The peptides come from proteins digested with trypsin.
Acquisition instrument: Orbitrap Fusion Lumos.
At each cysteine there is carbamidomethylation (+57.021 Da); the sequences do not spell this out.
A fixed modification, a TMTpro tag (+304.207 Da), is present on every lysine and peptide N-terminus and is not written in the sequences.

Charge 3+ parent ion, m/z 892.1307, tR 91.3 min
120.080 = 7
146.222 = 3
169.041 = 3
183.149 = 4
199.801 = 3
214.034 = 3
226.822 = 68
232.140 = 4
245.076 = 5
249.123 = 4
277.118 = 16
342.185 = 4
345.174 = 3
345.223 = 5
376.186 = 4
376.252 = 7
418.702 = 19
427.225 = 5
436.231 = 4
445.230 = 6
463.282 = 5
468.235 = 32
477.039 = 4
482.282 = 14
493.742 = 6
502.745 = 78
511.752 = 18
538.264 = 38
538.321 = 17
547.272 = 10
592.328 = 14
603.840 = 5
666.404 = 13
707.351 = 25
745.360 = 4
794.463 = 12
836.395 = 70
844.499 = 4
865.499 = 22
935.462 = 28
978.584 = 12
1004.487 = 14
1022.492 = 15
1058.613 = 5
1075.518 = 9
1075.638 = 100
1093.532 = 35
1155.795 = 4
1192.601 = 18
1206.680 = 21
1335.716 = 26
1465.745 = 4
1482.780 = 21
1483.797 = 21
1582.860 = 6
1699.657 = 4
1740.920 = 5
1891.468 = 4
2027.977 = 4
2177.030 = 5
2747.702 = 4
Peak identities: y_2 +GR (232.140); y_3 +L (345.223); y_4 +H (482.282); y_6 +AL (666.404); y_7 +Q (794.463); y_8 +A (865.499); y_9 +L (978.584); y_10 +P (1075.638); y_10(2+) (538.321); y_11 +M (1206.680); y_11(2+) (603.840); y_12 +E (1335.716); y_13 +F (1482.780); b_1 +A (376.252); b_2 +S (463.282); b_3 +E (592.328); b_4 +D (707.351); b_5 +E (836.395); b_6 +V (935.462); b_7 +S (1022.492); b_8 +A (1093.532); b_9 +V (1192.601); y_10-NH3 (1058.613); y_13-NH3 (1465.745); b_7-H2O (1004.487); b_8-H2O (1075.518); internal-ED (245.076); internal-FE-CO (249.123); internal-FE (277.118); internal-MPL (342.185); internal-VFE (376.186); immonium F (120.080)
Rank 1: ASEDEVSAVFEMPLAQALHLGR (0.99)
Formula: C111[13C]7H189N29[15N]2O37S
Calculated monoisotopic mass: 2673.3757 Da
Error: -2.0 ppm